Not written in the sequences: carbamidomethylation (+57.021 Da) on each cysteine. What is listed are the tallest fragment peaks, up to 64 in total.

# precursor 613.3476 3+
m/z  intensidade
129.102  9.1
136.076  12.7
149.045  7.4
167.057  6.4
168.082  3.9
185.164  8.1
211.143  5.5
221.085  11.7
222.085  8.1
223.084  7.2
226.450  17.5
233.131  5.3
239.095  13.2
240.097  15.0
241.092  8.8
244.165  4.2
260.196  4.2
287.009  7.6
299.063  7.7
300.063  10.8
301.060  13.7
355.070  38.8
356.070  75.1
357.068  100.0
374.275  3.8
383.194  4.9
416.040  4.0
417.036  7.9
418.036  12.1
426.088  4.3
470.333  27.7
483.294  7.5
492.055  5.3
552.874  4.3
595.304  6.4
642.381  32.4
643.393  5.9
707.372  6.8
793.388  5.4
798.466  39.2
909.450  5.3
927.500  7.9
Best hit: LVAQALSDLEGVGDPIIK
Probability correct: 90%
Mods: none; Elemental formula: C82H140N20O27; Monoisotopic mass: 1837.0197 Da; Bond coverage: 6 of 17; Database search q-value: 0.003; Observed mass: 1837.021 Da; Stretches of unproven order: L1-A5, L6-L9, G11-V12, G13-D14, P15-I16, I17-K18
Identified fragments:
798.466,y8
642.381,y6
470.333,y4
129.102,y1-H2O
185.164,a2
927.500,y9
483.294,b5
383.194,int GDPI
260.196,y2

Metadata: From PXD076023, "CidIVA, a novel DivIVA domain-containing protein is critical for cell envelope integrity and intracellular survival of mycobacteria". The study examines the function of DivIVA-domain proteins of Mycobacterium smegmatis, here the interaction partners of Msm5083 in lipid biogenesis. Anti-FLAG immunoprecipitates from a strain expressing 3XFLAG-tagged Msm5083 and from a control strain carrying the empty 3XFLAG vector, both grown 12 h, were compared in four biological replicates each. FLAG immunoprecipitation from cell lysates; reduction with TCEP, alkylation with iodoacetamide, trypsin digestion 16 h at 37 °C, C18 cleanup; LC-MS/MS on Orbitrap, Proteome Discoverer results. Sample conditions: organism: Mycobacterium smegmatis; material: cell lysate immunoprecipitate; treatment: anti-FLAG pull-down; time: 12 h growth. The sample was digested using trypsin. Measured on orbitrap (HCD).